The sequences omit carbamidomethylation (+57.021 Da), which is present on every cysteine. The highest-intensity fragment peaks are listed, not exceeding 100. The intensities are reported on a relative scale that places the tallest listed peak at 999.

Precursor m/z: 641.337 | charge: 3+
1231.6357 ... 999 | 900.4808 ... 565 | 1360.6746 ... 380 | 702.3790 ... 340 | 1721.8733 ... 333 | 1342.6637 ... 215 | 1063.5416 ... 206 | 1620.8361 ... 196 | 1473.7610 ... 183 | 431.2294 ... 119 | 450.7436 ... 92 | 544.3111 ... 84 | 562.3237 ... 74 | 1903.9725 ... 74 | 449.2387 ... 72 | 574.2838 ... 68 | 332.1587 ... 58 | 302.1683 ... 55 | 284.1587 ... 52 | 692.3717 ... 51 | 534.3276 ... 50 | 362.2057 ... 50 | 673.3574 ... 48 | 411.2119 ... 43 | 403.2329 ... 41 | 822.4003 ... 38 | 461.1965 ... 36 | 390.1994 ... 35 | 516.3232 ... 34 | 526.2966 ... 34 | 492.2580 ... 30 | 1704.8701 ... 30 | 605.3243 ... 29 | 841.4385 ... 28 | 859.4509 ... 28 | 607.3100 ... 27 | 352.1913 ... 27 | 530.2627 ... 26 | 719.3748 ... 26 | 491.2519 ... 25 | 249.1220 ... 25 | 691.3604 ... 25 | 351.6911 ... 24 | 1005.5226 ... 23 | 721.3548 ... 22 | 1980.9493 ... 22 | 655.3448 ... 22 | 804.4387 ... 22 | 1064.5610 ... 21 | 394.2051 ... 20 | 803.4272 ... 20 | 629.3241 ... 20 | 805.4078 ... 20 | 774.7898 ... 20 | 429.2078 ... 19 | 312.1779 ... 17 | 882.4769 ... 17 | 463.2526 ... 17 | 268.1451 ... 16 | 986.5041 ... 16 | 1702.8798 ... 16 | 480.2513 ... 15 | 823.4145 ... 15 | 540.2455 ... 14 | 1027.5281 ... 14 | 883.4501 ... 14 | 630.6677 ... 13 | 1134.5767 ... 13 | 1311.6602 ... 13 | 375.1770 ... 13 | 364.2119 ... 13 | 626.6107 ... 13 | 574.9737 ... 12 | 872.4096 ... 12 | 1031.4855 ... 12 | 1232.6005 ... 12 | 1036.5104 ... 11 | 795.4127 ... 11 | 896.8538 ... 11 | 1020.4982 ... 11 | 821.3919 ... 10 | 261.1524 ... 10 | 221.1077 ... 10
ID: SITFLEPAYPTPGHVHR (99%)
PTMs: none | Molecular formula: C89H132N24O24 | Theoretical neutral mass: 1920.9846 Da | Bonds covered: 12 of 16 | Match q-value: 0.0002 | Protein match: Laminin subunit alpha-5 (LAMA5, O15230) | Protein positions: 1743-1759 | Cleavage: one end was not made by the enzyme
Annotated peaks: int(TF) at 249.1220, b3-18 at 284.1587, b3 at 302.1683, y2 at 312.1779, int(PAY) at 332.1587, y6^2+ at 351.6911, int(ITF) at 362.2057, int(FLE) at 390.1994, b4-18 at 431.2294, b4 at 449.2387, y8^2+ at 450.7436, int(TFLE) at 491.2519, int(PAYPT) at 530.2627, a5 at 534.3276, b5-18 at 544.3111, b5 at 562.3237, y5 at 605.3243, y11-18^2+ at 607.3100, b6-18 at 673.3574, b6 at 691.3604, y6 at 702.3790, y7 at 803.4272, b8-18 at 841.4385, b8 at 859.4509, y8-18 at 882.4769, y8-17 at 883.4501, y8 at 900.4808, y9 at 1063.5416, y10 at 1134.5767, y11 at 1231.6357, y12-18 at 1342.6637, y12 at 1360.6746, y13 at 1473.7610, y14 at 1620.8361, y15 at 1721.8733

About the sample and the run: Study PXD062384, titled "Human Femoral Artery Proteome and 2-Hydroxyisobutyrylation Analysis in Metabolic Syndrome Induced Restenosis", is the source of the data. organism=Homo sapiens. Digested with trypsin. For these measurements the instrument was timsTOF Pro. Processing: isotope clusters collapsed and converted to charge 1; other peaks left as measured.